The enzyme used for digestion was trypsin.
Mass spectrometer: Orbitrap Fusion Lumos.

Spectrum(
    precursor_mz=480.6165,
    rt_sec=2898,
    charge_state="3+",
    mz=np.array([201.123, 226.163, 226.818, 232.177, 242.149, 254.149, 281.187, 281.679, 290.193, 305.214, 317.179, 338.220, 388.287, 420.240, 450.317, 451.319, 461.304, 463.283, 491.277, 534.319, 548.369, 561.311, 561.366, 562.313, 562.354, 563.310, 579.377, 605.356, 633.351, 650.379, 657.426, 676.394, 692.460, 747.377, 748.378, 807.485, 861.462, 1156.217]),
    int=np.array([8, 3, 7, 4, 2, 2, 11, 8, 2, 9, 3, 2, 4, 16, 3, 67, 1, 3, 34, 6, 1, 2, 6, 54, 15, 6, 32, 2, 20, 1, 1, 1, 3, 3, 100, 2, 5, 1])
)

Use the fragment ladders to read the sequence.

Since the precursor at m/z 480.6165 has charge 3+, its neutral mass is 1438.828 Da.

Beginning at water plus a proton (19.018), read the y ions from the C-terminus:
y1 451.319: +432.301 = K(+304.21)
y2 579.377: +128.058 = Q
y3 692.460: +113.083 = L/I
y4 807.485: +115.025 = D
Spacing between the final y ion and MH+: 632.35 = an unread stretch

b ions: N-terminus first, starting mass one proton (1.007):
b1 420.240: +419.233 = D with the terminal +304.21
b2 491.277: +71.037 = A
b3 562.313: +71.036 = A
b4 633.351: +71.038 = A
b5 748.378: +115.027 = D
b6 861.462: +113.084 = L/I
Last b ion to whole peptide (MH+, less water): 560.36 = a gap that may be K(+304.21) + Q (this step gives no order)

The peptide matched here is [TMTpro]-DAAADLQK[TMTpro]; its mass is calculated as 1438.828 Da. Telling L from I takes more than these masses.

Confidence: 99%
Identified fragments: 451.32 [y1]; 226.16 [y1^2]; 579.38 [y2]; 290.19 [y2^2]; 692.46 [y3]; 807.49 [y4]; 420.24 [b1]; 491.28 [b2]; 562.31 [b3]; 633.35 [b4]; 748.38 [b5]; 861.46 [b6]; 561.37 [y2-H2O]; 562.35 [y2-NH3]; 281.68 [y2-NH3^2]; 338.22 [y3-NH3^2]; 463.28 [a2]; 534.32 [a3]; 605.36 [a4]; 242.15 [int LQ]; 305.21 [whole tag]